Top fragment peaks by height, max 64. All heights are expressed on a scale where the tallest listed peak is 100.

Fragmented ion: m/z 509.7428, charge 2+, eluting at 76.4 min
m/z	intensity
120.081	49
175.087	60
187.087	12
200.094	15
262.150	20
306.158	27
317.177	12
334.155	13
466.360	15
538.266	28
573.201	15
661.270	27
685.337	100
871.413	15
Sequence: FWFFESR (confidence 0.99)
PTMs: none
Calculated monoisotopic mass: 1017.4709 Da
Precursor error: +0.2 ppm
Backbone bonds with an ion: 4 of 6
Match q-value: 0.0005
Observed mass: 1017.471 Da
Specificity: one end was not made by the enzyme
Residues whose order the peaks leave open: F4-E5, S6-R7
Fragment annotation: 120.081 (immonium F); 262.150 (y_2); 306.158 (a_2); 334.155 (b_2); 538.266 (y_4); 685.337 (y_5); 871.413 (y_6)

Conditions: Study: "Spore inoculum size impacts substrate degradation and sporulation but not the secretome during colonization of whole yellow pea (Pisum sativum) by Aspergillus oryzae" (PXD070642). The study's record names Lathyrus oleraceus and Aspergillus oryzae RIB40. Sample details: material: aqueous extract of colonized pea; time: 7 days; medium: whole yellow pea (solid-state fermentation). The digest was prepared with trypsin. For these measurements the instrument was Orbitrap Exploris 480.